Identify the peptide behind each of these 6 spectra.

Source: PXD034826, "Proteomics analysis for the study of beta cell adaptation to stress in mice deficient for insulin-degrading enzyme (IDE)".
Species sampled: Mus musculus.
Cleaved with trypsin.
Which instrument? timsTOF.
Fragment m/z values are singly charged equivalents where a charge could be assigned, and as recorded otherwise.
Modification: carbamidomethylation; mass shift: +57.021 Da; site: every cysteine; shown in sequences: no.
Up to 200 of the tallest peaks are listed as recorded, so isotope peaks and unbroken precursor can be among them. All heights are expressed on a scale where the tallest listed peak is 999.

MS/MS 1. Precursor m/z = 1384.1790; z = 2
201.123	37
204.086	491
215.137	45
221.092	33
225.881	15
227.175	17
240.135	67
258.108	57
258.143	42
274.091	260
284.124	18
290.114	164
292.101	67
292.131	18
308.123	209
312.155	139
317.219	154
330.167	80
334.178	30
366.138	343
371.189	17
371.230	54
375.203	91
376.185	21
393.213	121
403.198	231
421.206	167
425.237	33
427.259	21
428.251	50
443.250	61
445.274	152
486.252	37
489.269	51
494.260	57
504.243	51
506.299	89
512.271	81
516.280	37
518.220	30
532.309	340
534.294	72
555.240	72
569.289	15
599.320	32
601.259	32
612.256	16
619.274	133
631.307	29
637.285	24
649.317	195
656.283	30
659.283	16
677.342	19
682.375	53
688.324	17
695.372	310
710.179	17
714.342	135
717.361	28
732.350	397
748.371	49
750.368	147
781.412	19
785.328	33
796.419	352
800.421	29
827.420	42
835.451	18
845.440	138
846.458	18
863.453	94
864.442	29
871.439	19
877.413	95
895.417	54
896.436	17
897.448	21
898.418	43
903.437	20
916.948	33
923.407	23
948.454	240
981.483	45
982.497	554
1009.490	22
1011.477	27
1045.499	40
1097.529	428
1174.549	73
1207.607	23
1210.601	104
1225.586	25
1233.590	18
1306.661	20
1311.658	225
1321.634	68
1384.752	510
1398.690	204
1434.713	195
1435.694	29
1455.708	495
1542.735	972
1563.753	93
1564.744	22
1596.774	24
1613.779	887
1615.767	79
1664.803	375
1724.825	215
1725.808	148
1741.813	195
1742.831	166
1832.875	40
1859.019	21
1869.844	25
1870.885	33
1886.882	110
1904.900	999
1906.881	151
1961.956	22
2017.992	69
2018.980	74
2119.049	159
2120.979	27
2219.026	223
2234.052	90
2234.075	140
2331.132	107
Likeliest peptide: YGSIIDTIYQASGSTIDWTYSQGIK
Est. probability: 0.99
Ions assigned: 201.12 int(SI), 215.14 int(TI), 221.09 b2, 227.18 int(II), 240.14 int(GSI-H2O), 258.14 int(GSI), 290.11 b3-H2O, 292.13 int(YQ), 308.12 b3, 312.16 int(IDT-H2O), 317.22 y3, 330.17 int(IDT), 371.23 int(GSII), 393.21 a4, 403.20 b4-H2O, 421.21 b4, 428.25 y4-NH3, 443.25 int(IIDT), 445.27 y4, 506.30 a5, 516.28 b5-H2O, 532.31 y5, 534.29 b5, 631.31 b6-H2O, 649.32 b6, 695.37 y6, 732.35 b7-H2O, 750.37 b7, 796.42 y7, 835.45 a8, 845.44 b8-H2O, 863.45 b8, 982.50 y8, 1009.49 y18 2+, 1097.53 y9, 1207.61 b11-H2O, 1210.60 y10, 1225.59 b11, 1311.66 y11, 1398.69 y12, 1455.71 y13, 1542.74 y14, 1596.77 y15-NH3, 1613.78 y15, 1724.83 y16-NH3, 1741.81 y16, 1886.88 y17-H2O, 1904.90 y17, 2017.99 y18, 2018.98 y18 isotope, 2119.05 y19, 2219.03 b20-NH3, 2234.05 y20

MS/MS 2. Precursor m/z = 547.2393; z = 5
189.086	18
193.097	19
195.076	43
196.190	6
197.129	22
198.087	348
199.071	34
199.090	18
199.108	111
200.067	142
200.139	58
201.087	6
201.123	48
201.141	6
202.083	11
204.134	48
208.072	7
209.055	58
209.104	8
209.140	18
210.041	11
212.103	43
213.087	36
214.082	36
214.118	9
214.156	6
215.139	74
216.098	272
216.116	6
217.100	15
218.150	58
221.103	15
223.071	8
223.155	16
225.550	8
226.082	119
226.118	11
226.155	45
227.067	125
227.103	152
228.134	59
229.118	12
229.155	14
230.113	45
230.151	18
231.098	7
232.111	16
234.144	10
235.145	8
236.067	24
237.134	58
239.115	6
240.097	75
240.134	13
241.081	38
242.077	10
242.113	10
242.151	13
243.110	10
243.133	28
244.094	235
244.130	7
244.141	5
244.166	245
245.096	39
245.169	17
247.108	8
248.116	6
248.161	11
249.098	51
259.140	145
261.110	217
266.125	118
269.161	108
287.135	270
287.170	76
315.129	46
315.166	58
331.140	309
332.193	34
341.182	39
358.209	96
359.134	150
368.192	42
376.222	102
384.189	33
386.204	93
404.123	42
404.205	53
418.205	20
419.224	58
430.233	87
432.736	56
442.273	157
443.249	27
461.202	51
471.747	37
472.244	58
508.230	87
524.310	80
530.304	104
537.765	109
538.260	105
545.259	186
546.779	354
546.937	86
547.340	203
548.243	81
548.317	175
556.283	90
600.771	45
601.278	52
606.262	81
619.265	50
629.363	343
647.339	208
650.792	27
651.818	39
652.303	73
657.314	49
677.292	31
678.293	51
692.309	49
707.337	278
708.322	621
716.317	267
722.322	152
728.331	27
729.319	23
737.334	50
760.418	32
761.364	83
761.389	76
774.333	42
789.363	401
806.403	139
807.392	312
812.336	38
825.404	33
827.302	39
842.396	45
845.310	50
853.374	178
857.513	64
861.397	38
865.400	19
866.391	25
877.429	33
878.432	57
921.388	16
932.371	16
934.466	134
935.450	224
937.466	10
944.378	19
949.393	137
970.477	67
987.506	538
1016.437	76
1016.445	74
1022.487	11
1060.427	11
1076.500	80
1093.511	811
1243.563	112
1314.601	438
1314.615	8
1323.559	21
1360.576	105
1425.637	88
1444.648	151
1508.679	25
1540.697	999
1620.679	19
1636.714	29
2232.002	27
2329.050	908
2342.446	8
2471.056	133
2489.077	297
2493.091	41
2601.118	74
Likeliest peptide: DQCPGDRPEHPEAGGIYHCHNSAK
Est. probability: 0.99
Ions assigned: 200.14 y2-H2O, 201.12 y2-NH3, 201.14 y2-H2O isotope, 216.10 a2, 217.10 a2 isotope, 218.15 y2, 226.08 b2-H2O, 227.07 b2-NH3, 228.13 int(GGI), 244.09 b2, 287.17 y3-H2O, 315.13 int(EAGG), 404.12 b3, 419.22 y4, 556.28 y5, 652.30 int(PGDRPE), 716.32 y6, 722.32 y13 2+, 853.37 y7, 1016.44 y8, 1243.56 y11, 1314.60 y12, 1425.64 y13-H2O, 1540.70 y14, 2232.00 y20, 2329.05 y21, 2471.06 y22-H2O, 2489.08 y22

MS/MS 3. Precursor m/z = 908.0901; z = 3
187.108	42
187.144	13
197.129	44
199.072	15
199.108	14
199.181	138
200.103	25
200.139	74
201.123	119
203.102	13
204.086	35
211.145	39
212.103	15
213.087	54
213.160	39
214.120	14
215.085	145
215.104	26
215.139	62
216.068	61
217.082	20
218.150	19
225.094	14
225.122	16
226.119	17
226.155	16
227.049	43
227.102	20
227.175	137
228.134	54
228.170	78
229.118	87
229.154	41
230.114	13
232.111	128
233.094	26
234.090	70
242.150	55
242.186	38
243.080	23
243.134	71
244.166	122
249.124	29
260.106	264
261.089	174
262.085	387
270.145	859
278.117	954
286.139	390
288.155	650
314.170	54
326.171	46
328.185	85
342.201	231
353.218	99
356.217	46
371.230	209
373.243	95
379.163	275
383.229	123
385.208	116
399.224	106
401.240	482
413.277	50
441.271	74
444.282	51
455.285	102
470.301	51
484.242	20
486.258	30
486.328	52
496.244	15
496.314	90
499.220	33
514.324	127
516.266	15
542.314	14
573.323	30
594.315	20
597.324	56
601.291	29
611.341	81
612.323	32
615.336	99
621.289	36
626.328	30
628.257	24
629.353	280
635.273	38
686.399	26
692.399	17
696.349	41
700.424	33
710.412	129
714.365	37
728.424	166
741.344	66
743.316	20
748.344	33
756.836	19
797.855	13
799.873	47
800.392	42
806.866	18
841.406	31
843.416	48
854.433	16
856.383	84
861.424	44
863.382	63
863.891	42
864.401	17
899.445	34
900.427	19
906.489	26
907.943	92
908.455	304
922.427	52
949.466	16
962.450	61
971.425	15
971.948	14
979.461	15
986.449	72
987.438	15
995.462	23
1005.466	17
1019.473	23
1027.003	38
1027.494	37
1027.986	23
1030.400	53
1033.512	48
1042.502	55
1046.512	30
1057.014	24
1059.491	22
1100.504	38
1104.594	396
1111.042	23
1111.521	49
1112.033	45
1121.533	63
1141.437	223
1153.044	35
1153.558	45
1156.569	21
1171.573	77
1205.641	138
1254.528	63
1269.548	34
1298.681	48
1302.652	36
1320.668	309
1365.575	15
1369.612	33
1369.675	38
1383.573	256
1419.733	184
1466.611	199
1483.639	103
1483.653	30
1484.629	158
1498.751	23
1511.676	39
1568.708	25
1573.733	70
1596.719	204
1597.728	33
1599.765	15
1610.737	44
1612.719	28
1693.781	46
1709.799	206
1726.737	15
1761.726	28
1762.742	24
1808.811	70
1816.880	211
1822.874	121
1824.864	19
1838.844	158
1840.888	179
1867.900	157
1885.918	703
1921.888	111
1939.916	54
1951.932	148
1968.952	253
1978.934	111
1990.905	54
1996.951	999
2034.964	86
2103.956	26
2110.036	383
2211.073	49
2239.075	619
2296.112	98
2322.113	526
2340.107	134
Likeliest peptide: [Acetyl]-MSAAAVDPVSATPM[Oxidation]TGSKEMSLEEPK
Est. probability: 0.85
Ions assigned: 187.11 y3 2+, 226.16 y2-H2O, 233.09 a2, 243.08 b2-H2O, 244.17 y2, 261.09 b2, 484.24 y4-H2O, 597.32 y5-H2O, 615.34 y5, 962.45 y8, 1042.50 b11, 1369.61 b14-H2O, 1838.84 y17, 2034.96 y19

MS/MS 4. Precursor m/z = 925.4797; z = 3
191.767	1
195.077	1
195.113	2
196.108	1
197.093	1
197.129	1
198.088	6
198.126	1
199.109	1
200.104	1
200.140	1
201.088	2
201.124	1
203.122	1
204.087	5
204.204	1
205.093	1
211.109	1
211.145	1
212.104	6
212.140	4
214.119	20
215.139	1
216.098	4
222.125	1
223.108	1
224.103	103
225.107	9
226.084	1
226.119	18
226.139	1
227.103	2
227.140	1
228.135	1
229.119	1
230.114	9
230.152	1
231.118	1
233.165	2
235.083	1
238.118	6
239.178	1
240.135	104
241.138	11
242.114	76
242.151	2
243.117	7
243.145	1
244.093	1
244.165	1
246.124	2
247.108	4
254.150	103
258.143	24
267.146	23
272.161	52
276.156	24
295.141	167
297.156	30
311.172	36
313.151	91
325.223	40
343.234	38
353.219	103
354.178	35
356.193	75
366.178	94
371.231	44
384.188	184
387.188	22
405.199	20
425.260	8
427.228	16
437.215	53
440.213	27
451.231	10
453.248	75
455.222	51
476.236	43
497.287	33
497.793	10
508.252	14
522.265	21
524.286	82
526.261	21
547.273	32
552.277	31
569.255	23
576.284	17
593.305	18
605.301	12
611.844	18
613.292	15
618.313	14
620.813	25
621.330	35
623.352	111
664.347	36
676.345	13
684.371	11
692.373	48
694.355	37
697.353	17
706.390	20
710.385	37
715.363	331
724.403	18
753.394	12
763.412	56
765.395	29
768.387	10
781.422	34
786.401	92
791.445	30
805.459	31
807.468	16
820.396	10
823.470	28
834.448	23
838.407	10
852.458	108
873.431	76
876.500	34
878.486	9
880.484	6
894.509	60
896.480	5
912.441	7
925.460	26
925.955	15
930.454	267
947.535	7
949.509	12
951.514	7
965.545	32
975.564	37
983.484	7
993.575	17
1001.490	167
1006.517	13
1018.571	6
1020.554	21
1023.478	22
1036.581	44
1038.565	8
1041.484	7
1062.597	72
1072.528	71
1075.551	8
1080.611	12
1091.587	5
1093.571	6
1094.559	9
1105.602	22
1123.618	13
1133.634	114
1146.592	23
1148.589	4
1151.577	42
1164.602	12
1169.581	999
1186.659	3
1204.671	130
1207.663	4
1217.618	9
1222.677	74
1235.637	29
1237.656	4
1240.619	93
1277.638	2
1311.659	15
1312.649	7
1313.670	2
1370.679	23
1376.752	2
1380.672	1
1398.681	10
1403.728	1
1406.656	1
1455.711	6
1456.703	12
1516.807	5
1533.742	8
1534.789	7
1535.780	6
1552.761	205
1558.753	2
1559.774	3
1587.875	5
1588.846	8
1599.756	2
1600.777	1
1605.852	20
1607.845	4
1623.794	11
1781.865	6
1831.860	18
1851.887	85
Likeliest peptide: LASVPAGGAVAVSAAPGSAAPAAGSAPAAAEEK
Est. probability: 0.99
Ions assigned: 197.13 int(VP), 198.09 int(GSA-H2O), 200.10 int(AAG), 201.09 int(AE), 212.10 int(SAA-H2O), 214.12 int(AAA), 216.10 int(GSA), 224.10 int(PGS-H2O), 225.11 int(PGS-H2O) isotope, 226.12 int(PAG), 228.14 int(GAV), 230.11 int(SAA), 231.12 int(SAA) isotope, 240.14 int(AAP), 241.14 int(AAP) isotope, 242.11 int(PGS), 242.15 int(AVA), 243.12 int(PGS) isotope, 244.17 a3, 254.15 b3-H2O, 258.14 y2-H2O, 272.16 b3, 276.16 y2, 297.16 int(AAPG), 311.17 int(AAPA), 313.15 int(APGS), 343.23 a4, 353.22 b4-H2O, 354.18 int(PAGGA), 371.23 b4, 384.19 int(PGSAA), 387.19 y3-H2O, 405.20 y3, 437.22 y9 2+, 440.21 int(PAAAE), 453.25 int(PAGGAV), 476.24 y4, 547.27 y5, 569.26 int(PAAAEE), 576.28 y13-H2O 2+, 618.31 y6, 620.81 y14 2+, 697.35 y7-H2O, 706.39 b9-H2O, 715.36 y7, 724.40 b9, 768.39 y8-H2O, 786.40 y8, 805.46 b10-H2O, 823.47 b10, 873.43 y9, 876.50 b11-H2O, 894.51 b11, 912.44 y10-H2O, 930.45 y10, 975.56 b12-H2O, 983.48 y11-H2O, 993.58 b12, 1001.49 y11, 1062.60 b13-H2O, 1072.53 y12, 1080.61 b13, 1133.63 b14-H2O, 1151.58 y13-H2O, 1169.58 y13, 1204.67 b15-H2O, 1222.68 b15, 1240.62 y14, 1311.66 y15, 1376.75 b17, 1380.67 y16-H2O, 1398.68 y16, 1455.71 y17, 1516.81 b19-H2O, 1552.76 y18, 1605.85 b20, 1623.79 y19, 1781.87 y21

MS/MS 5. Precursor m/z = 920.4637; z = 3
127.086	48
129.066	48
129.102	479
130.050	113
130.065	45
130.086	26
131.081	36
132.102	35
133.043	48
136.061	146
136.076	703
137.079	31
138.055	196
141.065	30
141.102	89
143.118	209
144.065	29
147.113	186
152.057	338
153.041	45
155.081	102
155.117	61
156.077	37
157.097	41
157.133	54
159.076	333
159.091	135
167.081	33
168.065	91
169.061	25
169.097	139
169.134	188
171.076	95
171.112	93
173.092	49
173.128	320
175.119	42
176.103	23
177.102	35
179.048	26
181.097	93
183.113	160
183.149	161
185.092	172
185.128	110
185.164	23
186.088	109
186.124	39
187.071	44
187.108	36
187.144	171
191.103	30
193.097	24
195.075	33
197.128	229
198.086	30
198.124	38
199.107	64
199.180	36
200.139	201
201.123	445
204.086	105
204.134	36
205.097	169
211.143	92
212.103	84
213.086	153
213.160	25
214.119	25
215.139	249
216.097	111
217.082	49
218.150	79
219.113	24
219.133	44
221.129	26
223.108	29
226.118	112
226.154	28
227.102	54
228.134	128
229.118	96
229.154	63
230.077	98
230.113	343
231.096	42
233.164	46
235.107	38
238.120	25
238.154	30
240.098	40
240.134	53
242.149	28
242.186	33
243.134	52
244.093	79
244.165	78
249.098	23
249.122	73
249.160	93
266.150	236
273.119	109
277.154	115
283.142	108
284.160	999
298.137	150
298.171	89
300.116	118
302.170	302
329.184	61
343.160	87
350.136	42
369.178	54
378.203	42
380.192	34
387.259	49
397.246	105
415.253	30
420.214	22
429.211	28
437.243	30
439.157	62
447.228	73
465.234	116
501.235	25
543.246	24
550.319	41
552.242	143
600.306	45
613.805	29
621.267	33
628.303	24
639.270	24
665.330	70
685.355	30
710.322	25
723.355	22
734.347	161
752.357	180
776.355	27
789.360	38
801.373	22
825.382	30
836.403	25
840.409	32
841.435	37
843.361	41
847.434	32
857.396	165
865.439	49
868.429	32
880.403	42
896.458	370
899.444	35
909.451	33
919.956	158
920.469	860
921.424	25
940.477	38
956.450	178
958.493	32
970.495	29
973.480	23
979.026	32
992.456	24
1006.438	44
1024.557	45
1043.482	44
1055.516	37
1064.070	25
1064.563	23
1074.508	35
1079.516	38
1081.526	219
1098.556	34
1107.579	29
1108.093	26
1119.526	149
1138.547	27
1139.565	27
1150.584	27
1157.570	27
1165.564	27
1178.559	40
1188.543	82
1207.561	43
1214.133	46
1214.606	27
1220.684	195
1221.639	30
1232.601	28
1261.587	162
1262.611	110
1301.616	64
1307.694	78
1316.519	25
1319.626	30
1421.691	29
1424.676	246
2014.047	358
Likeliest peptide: FGEPDSIGFQNFLSPVKPAGASGPSPR
Est. probability: 0.90
Ions assigned: 175.12 y1, 177.10 a2, 205.10 b2, 600.31 y6, 896.46 y10, 920.47 prec 3+, 970.50 y19-NH3 2+, 979.03 y19 2+, 1024.56 y11, 1064.07 y21 2+, 1064.56 y21 2+ isotope, 1107.58 y22 2+, 1220.68 y13, 1307.69 y14, 2014.05 y20

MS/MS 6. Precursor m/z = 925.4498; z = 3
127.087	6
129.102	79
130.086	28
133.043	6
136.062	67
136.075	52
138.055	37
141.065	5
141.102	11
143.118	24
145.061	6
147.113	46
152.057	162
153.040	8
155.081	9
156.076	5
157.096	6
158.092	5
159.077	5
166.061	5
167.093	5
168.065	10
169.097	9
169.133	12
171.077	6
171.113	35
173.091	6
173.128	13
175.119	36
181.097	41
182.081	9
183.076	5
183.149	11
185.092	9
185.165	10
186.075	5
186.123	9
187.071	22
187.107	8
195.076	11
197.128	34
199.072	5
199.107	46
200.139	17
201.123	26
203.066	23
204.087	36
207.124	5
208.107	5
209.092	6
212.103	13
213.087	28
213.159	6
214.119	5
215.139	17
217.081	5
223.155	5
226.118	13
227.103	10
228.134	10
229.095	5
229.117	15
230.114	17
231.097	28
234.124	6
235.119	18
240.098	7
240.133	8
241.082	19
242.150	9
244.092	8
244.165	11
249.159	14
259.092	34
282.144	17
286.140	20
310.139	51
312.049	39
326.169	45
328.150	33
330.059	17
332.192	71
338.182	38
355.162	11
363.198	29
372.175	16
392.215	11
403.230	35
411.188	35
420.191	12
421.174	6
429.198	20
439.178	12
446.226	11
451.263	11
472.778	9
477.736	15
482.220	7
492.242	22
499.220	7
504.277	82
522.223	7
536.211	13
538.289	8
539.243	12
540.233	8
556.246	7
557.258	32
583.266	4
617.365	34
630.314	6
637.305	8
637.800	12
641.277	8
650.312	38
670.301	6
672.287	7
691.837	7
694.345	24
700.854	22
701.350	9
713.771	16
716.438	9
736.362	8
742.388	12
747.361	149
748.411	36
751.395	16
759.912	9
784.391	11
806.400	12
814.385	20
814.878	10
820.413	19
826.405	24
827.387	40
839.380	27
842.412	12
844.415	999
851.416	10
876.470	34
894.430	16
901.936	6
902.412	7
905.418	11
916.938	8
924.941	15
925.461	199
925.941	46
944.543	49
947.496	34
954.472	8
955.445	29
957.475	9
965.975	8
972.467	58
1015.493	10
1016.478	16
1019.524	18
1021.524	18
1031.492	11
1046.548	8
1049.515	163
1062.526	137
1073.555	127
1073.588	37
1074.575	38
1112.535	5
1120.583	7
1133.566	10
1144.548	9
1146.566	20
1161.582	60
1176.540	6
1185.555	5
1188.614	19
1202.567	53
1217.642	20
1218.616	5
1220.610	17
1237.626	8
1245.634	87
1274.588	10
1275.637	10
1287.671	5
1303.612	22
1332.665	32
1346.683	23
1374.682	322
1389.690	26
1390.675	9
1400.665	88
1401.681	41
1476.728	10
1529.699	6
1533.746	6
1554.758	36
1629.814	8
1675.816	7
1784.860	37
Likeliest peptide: ADDPHFRPLPVEPTETQPPSAETSR
Est. probability: 0.99
Ions assigned: 157.10 int(PS-CO), 158.09 y1-NH3, 159.08 a2, 169.13 int(PV-CO), 171.11 int(PT-CO), 175.12 y1, 181.10 int(PT-H2O), 185.09 int(PS), 187.07 b2, 197.13 int(PV), 199.11 int(PT), 201.12 int(VE-CO), 207.12 int(PH-CO), 209.09 int(EP-H2O), 212.10 int(TQ-H2O), 213.09 int(DP), 226.12 int(QP), 227.10 int(EP), 229.12 int(VE), 230.11 int(TQ), 231.10 int(TE), 235.12 int(PH), 282.14 y5 2+, 310.14 int(EPT-H2O), 326.17 int(PVE), 328.15 int(EPT), 363.20 y3, 411.19 b7-H2O 2+, 420.19 b7 2+, 429.20 int(PTET), 477.74 y9-H2O 2+, 492.24 y4, 536.21 b5, 538.29 int(PHFR), 557.26 int(PTETQ), 650.31 y6, 691.84 y13-H2O 2+, 736.36 b13 2+, 747.36 y7, 826.41 y8-H2O, 827.39 y8-NH3, 839.38 b7, 842.41 b15-H2O 2+, 844.42 y8, 851.42 b15 2+, 901.94 b16 2+, 954.47 y9-H2O, 955.45 y9-NH3, 965.98 b17 2+, 972.47 y9, 1021.52 a9, 1031.49 b9-H2O, 1046.55 y19 2+, 1049.52 b9, 1146.57 b10, 1185.56 y11-NH3, 1188.61 y21 2+, 1202.57 y11, 1217.64 a11, 1245.63 b11, 1303.61 y12, 1346.68 a12, 1374.68 b12, 1400.67 y13, 1529.70 y14, 1554.76 b14-H2O, 1784.86 b16-H2O